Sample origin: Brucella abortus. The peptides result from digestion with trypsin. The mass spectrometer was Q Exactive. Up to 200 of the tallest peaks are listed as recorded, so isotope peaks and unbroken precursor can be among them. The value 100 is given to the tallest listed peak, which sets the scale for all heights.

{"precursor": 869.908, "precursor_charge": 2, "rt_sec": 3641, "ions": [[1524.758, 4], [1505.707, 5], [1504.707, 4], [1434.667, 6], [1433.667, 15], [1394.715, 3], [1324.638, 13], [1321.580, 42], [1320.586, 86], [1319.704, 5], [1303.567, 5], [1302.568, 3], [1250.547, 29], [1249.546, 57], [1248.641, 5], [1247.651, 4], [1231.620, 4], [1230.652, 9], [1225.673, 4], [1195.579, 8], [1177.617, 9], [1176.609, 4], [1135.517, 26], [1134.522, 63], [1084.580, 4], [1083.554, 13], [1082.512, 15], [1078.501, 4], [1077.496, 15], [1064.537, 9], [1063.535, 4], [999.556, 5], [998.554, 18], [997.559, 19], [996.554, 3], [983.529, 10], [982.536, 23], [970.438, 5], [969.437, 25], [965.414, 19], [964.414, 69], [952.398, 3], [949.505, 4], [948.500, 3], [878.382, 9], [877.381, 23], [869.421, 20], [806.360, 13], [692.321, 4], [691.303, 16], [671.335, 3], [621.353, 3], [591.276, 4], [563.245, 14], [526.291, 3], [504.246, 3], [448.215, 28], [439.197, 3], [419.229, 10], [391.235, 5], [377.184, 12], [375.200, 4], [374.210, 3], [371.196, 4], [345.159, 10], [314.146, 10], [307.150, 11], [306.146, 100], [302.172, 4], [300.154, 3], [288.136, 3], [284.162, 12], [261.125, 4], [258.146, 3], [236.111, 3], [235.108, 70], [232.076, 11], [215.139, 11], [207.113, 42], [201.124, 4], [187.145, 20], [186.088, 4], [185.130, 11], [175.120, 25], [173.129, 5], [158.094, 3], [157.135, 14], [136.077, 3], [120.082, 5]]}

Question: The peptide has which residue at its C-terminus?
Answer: Arginine (R)

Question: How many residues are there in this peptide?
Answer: A total of 16 residues.

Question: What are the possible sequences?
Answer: SFAIADGLSWQDSADR
Probability correct: 99%

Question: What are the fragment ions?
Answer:
120.082	imm F
157.135	internal-AI-CO
158.094	y1-NH3
173.129	internal-LS-CO
175.120	y1
185.130	internal-AI
201.124	internal-LS
207.113	a2
235.108	b2
236.111	b2 M+1
258.146	internal-GLS
288.136	b3-H2O
300.154	internal-IAD
306.146	b3
307.150	b3 M+1
391.235	a4
419.229	b4
448.215	y4
563.245	y5
691.303	y6
877.381	y7
878.382	y7 M+1
964.414	y8
965.414	y8 M+1
1077.496	y9
1078.501	y9 M+1
1134.522	y10
1135.517	y10 M+1
1249.546	y11
1250.547	y11 M+1
1302.568	y12-H2O
1303.567	y12-NH3
1320.586	y12
1321.580	y12 M+1
1433.667	y13
1434.667	y13 M+1
1504.707	y14
1505.707	y14 M+1

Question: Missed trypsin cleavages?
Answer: Count: 0.

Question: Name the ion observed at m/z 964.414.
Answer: The identity of the m/z 964.414 peak is y8: the last 8 residues (SWQDSADR), charge 1+.

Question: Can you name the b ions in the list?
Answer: b2, b3 and b4.